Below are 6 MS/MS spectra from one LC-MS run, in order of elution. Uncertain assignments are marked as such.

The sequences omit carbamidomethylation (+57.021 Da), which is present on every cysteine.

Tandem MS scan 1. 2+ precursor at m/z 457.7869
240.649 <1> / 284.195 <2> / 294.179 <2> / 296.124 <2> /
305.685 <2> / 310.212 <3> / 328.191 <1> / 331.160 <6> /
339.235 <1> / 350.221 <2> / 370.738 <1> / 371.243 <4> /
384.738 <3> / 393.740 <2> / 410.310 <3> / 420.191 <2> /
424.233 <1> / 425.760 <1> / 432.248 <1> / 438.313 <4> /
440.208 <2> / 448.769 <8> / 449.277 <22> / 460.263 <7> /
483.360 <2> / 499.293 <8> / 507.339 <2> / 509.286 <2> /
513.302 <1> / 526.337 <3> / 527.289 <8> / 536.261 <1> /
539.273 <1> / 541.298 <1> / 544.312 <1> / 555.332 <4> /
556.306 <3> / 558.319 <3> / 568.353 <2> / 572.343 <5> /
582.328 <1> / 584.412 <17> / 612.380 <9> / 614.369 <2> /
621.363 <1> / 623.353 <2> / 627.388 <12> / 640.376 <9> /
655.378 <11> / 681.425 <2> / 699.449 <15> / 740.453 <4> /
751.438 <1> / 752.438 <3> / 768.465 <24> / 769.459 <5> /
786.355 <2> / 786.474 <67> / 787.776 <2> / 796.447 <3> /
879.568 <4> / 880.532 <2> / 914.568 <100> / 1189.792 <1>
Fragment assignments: parent (914.568); y7 (786.474); b7 (768.465); parent-NH3++ (449.277); y5 (584.412); y6 (699.449); b6 (655.378); b3 (331.160); y7-NH3 (769.459); internal PVL (310.212); b7++ (384.738); b5 (556.306); y6++ (350.221); y7++ (393.740); y6-H2O (681.425); y5-NH3++ (284.195); b6++ (328.191); b7-NH3 (751.438); b5-NH3 (539.273)
Peptide call: KSDKPVLK
Estimated confidence: firm, 99%
Mass error: -0.5 ppm; Taxon: Flavobacterium johnsoniae; Order not shown by the fragments: K4-P5

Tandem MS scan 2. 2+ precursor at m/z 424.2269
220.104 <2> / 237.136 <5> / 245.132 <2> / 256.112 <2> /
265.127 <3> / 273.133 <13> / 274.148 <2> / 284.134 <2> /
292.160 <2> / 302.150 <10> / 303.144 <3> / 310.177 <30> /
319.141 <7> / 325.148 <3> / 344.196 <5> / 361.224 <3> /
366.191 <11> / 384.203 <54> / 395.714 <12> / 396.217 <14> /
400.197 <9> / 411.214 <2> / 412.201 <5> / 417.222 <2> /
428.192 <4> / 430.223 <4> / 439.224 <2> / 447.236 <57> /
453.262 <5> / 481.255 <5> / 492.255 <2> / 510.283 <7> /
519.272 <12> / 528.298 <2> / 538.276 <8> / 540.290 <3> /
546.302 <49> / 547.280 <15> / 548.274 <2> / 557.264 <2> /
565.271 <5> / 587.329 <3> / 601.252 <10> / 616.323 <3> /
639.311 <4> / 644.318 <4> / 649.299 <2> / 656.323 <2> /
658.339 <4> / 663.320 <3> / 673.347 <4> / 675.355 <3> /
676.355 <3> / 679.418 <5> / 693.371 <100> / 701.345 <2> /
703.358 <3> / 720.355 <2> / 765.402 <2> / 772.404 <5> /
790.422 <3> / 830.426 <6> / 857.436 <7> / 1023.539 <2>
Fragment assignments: y5 (693.371); y3 (447.236); internal FVH (384.203); y4 (546.302); y2 (310.177); y6++ (395.714); b3 (302.150); internal VHY (400.197); b5 (538.276); a5 (510.283); internal PFVH (481.255); internal VH (237.136); internal PFV (344.196); internal PFVHY (644.318); a6 (673.347); y6 (790.422); b6 (701.345)
Peptide call: GPFVHYK
Estimated confidence: firm, 99%
Mass error: +0.5 ppm; Taxon: Flavobacterium johnsoniae; Order not shown by the fragments: none

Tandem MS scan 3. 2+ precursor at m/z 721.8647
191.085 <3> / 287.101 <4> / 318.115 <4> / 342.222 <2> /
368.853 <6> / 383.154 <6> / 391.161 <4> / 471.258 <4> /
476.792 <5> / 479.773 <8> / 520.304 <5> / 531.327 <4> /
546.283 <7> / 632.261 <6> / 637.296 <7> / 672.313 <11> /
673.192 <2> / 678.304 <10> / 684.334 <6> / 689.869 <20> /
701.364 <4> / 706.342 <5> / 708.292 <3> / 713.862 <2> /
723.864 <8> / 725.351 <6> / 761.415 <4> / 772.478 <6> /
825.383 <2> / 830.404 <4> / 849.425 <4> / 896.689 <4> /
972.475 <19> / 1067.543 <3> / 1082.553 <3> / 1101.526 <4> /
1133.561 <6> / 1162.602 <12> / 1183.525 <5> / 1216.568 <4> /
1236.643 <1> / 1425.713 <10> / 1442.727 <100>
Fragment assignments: parent (1442.727); parent-CH4SO++ (689.869); y8 (972.475); y6-H2O (706.342); b10 (1183.525); b4 (471.258); b7-H2O (830.404); y9 (1101.526); b6-H2O (701.364)
Peptide call: VKNEFTESM(ox)TLK
Estimated confidence: good, 90%
Mass error: +1.8 ppm; Taxon: Flavobacterium johnsoniae; Order not shown by the fragments: V1-N3, F5-T10, L11-K12

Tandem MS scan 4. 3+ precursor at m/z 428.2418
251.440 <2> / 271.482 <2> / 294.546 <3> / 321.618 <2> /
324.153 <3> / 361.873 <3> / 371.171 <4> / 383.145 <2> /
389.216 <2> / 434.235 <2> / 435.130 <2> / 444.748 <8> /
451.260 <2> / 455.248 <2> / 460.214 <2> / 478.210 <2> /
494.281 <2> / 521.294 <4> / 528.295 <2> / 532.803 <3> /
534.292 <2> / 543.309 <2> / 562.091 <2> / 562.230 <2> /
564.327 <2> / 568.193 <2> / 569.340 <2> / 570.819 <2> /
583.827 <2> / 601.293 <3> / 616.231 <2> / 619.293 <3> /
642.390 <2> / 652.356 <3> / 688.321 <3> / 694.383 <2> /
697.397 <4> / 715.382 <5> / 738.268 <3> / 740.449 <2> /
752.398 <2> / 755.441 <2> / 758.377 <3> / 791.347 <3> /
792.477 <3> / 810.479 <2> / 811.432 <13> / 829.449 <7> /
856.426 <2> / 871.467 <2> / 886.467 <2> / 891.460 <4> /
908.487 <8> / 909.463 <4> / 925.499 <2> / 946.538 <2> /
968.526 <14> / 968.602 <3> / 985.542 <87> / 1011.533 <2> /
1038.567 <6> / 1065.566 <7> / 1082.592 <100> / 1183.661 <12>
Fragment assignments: y9 (1082.592); y8 (985.542); y8-NH3 (968.526); y10 (1183.661); y7++ (444.748); y9-NH3 (1065.566); y9-H2O++ (532.803); y5-H2O (601.293); y6-NH3 (758.377); y5 (619.293); y3 (389.216); y7-NH3 (871.467); internal PPLRTE (694.383)
Peptide call: VTPPLRTEVDR
Estimated confidence: firm, 99%
Mass error: -0.4 ppm; Order not shown by the fragments: L5-R6, T7-E8, V9-R11

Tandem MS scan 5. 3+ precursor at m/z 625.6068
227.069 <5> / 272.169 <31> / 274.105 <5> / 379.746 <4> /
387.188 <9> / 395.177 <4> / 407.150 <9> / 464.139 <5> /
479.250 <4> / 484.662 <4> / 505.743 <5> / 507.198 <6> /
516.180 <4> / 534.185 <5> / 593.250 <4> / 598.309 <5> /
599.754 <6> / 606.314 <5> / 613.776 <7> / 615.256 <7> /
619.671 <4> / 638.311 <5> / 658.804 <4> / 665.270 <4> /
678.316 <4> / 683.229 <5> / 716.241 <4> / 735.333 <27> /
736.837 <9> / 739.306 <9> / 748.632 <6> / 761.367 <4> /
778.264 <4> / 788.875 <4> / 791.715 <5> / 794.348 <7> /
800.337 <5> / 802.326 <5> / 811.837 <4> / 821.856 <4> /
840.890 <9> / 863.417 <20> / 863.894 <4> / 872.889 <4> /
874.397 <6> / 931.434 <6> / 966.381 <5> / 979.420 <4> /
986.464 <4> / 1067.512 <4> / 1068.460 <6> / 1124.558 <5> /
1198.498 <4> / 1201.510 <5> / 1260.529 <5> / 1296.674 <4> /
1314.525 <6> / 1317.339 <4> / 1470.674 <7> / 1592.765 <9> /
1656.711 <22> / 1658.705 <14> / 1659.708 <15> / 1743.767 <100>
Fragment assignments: y15 (1743.767); y2 (272.169); y6 (735.333); y14 (1656.711); y12 (1470.674); b14++ (802.326); y8++ (505.743); internal SAD (274.105); y5 (678.316)
Peptide call: MSADMESIM(ox)KGYQDPR
Estimated confidence: fair, 80%
Runners-up: MSADM(ox)ESIMKGYQDPR (speculative, 5%); something unlisted (speculative, 15%)
Taxon: Flavobacterium johnsoniae

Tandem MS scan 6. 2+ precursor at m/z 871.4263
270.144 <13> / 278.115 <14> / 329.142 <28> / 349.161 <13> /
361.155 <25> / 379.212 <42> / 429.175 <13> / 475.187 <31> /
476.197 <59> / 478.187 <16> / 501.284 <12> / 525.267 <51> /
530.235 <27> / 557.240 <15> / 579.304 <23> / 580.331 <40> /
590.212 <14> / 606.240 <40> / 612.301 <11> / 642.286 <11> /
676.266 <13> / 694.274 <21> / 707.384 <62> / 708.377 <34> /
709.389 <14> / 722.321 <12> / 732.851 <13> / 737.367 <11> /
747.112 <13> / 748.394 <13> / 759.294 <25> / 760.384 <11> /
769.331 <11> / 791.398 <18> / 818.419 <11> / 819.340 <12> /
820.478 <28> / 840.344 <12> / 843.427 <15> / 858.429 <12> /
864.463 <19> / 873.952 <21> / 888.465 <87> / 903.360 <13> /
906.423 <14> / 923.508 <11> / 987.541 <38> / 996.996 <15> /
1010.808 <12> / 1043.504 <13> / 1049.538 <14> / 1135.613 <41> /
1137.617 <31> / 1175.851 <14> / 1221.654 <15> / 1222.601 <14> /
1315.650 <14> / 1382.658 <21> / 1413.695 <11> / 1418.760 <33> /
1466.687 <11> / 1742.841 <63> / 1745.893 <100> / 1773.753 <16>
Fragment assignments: y6 (707.384); y3 (379.212); b5 (606.240); y7 (820.478); b3 (361.155)
Peptide call: SCLNMSTQLQSLGFR
Estimated confidence: good, 90%
Mass error: +5.3 ppm; Taxon: Flavobacterium johnsoniae; Order not shown by the fragments: S1-L3, N4-M5, S6-Q8, Q10-L12, G13-R15

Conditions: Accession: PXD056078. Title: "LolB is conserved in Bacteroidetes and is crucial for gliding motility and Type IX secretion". Origin (species): Flavobacterium johnsoniae. Outer membrane fractions of Flavobacterium johnsoniae wild type and lolA1 or lolB1 deletion strains grown in rich CYE medium were compared by label-free proteomics. The aim was to see which outer membrane proteins and lipoproteins, especially gliding and Type IX secretion components, depend on LolA1 and LolB1. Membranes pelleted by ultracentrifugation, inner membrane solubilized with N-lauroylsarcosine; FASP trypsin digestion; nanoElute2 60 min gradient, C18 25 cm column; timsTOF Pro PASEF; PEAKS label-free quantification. Digestion was done with trypsin. MS instrument: timsTOF Pro.